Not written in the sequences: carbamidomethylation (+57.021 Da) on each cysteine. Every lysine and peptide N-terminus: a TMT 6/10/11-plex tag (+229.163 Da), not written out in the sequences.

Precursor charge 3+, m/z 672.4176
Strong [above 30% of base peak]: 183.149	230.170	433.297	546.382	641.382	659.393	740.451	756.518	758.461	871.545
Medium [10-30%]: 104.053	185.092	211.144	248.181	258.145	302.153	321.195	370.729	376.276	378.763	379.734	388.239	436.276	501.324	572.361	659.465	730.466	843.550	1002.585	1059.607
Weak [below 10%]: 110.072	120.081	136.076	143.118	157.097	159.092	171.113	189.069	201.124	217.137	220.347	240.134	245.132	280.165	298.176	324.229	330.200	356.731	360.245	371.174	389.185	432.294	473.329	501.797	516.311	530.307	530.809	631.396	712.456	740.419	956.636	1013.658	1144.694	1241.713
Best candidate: SALASVIMGLSPILGK - 99%
Mods: only the fixed ones | Theoretical neutral mass: 2014.2266 Da | Error: +2.2 ppm | Bonds covered: 14 of 15 | From protein: Serine/threonine-protein phosphatase 2A 65 kDa regulatory subunit A alpha isoform (PPP2R1A, P30153) | Residues whose order the peaks leave open: S1-A2
Explained peaks:
| m/z | ion |
|---|---|
| 376.276 | y1 |
| 433.297 | y2 |
| 546.382 | y3 |
| 659.465 | y4 |
| 756.518 | y5 |
| 378.763 | y5^2 |
| 843.550 | y6 |
| 956.636 | y7 |
| 1013.658 | y8 |
| 1144.694 | y9 |
| 388.239 | b2 |
| 501.324 | b3 |
| 572.361 | b4 |
| 659.393 | b5 |
| 758.461 | b6 |
| 871.545 | b7 |
| 1002.585 | b8 |
| 1059.607 | b9 |
| 641.382 | b5-H2O |
| 740.451 | b6-H2O |
| 1241.713 | b11-H2O |
| 360.245 | a2 |
| 473.329 | a3 |
| 631.396 | a5 |
| 730.466 | a6 |
| 143.118 | int. GL-CO |
| 157.097 | int. SP-CO |
| 171.113 | int. GL |
| 183.149 | int. PI-CO |
| 185.092 | int. SP |
| 189.069 | int. MG |
| 201.124 | int. LS |
| 211.144 | int. PI |
| 217.137 | int. IM-CO |
| 240.134 | int. ASV-H2O |
| 245.132 | int. IM |
| 258.145 | int. ASV |
| 280.165 | int. LSP-H2O |
| 298.176 | int. LSP |
| 302.153 | int. IMG |
| 324.229 | int. PIL |
| 389.185 | int. MGLS |
| 104.053 | M immonium |
| 230.170 | cleaved tag |

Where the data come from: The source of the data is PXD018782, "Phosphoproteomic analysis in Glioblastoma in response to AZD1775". Sample species: Homo sapiens. The digest was prepared with trypsin. Dissociation method: HCD.